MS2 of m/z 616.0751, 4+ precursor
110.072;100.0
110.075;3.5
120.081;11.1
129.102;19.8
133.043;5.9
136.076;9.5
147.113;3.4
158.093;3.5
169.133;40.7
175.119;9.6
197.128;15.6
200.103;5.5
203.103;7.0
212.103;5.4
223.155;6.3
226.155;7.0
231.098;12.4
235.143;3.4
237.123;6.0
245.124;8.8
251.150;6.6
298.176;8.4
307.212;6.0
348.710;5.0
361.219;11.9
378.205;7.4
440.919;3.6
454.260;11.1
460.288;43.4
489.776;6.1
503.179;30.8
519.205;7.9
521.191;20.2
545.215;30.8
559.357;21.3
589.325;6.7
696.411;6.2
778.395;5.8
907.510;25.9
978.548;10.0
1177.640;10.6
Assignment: KPVTEFATC(+57.02)HLAQAPNHVVVSR, probability 90%
Molecular formula: C108H173N33O31S; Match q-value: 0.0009; Observed mass: 2460.271 Da
Annotated peaks: imm H (110.072) | imm F (120.081) | imm C(cam) (133.043) | y1-NH3 (158.093) | int. PV-CO (169.133) | y1 (175.119) | int. PV (197.128) | int. AQ (200.103) | int. TE-CO (203.103) | int. PN (212.103) | int. HL-CO (223.155) | b2 (226.155) | int. TE (231.098) | y2-NH3 (245.124) | int. HL (251.150) | int. PVT (298.176) | b3-H2O (307.212) | y6++ (348.710) | y3 (361.219) | b7-H2O++ (378.205) | y8++ (454.260) | y4 (460.288) | y9++ (489.776) | y5 (559.357) | y11++ (589.325) | y6 (696.411) | y21+++ (778.395) | y8 (907.510) | y9 (978.548) | y11 (1177.640)

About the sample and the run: Origin (species): Rattus norvegicus. The sample: method: nanoLC-MS/MS, data-dependent acquisition, label-free. Peptides were generated by digestion with trypsin.